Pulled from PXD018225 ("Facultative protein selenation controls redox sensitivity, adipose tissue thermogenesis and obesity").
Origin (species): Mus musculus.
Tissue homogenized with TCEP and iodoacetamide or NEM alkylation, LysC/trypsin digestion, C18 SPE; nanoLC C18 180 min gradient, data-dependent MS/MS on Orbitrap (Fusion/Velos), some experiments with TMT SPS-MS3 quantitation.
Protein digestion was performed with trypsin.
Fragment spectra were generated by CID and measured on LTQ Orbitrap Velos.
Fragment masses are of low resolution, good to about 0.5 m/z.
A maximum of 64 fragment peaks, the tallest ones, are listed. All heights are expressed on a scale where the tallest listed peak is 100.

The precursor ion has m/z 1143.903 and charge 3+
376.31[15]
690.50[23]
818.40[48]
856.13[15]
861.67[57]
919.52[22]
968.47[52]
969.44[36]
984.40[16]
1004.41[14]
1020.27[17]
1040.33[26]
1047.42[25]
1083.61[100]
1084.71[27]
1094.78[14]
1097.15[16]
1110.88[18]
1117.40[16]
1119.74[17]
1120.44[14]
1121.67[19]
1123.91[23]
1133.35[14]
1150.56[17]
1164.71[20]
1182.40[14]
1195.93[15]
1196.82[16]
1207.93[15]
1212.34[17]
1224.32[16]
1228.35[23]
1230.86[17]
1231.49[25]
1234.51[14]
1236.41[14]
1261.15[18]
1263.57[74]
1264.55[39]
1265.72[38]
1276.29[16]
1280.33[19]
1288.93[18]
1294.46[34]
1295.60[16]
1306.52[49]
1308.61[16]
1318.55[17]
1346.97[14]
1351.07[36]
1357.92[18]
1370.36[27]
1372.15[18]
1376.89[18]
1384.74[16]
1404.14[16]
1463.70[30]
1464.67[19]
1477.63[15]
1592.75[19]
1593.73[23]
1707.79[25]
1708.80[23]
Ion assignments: 376.31 y1+; 690.50 y3+; 818.40 y5+; 861.67 y12++; 968.47 b6+; 969.44 b6+ M+1; 1004.41 y6+; 1040.33 y15++; 1047.42 b7-H2O+; 1083.61 y16++; 1119.74 y7+; 1133.35 y17++; 1164.71 b8+; 1182.40 y18++; 1231.49 y19++; 1234.51 y8+; 1263.57 b9+; 1264.55 b9+ M+1; 1306.52 b20++; 1370.36 b22++; 1463.70 b11+; 1464.67 b11+ M+1; 1477.63 y10+; 1592.75 b12+; 1593.73 b12+ M+1; 1707.79 b13+; 1708.80 b13+ M+1
Match: (+229.16)-SFVQNYPVVSIEDPFDQDDWGAWQK(+229.16) with an M+1 precursor
Est. probability: 80%
Close rivals: nothing close